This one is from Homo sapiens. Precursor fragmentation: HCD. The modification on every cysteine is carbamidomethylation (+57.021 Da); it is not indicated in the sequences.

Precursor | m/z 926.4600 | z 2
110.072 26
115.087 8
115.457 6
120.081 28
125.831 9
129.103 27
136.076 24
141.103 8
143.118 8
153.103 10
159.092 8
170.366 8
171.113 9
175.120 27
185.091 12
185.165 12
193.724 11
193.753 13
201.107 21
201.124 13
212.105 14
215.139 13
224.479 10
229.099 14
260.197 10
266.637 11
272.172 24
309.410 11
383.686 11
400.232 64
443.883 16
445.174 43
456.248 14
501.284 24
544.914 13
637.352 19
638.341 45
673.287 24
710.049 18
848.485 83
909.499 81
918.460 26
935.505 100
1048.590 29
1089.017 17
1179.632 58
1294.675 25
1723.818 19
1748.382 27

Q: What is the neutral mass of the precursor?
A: Neutral mass = 2 × (m/z − 1.00728) = 1850.905 Da.

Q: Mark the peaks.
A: 935.505 y(8), 848.485 y(7), 400.232 y(3), 1179.632 y(10), 638.341 y(5), 445.174 b(4), 1048.590 y(9), 175.120 y(1), 110.072 imm(H), 1294.675 y(11), 501.284 y(4), 673.287 b(6), 201.107 a(2), 229.099 b(2), 201.124 int(LS), 185.091 int(SP)

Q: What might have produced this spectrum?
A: PMTDLDMLSPIHTPQR (very high)

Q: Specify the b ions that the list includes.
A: b2, b4 and b6.

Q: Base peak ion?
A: That's y(8) at m/z 935.505, in other words the last 8 residues (SPIHTPQR), charge 1+.

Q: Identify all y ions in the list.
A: y1, y3, y4, y5, y7, y8, y9, y10 and y11.

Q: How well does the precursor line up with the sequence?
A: Using the theoretical m/z of 926.4582, one obtains an error of +1.9 ppm.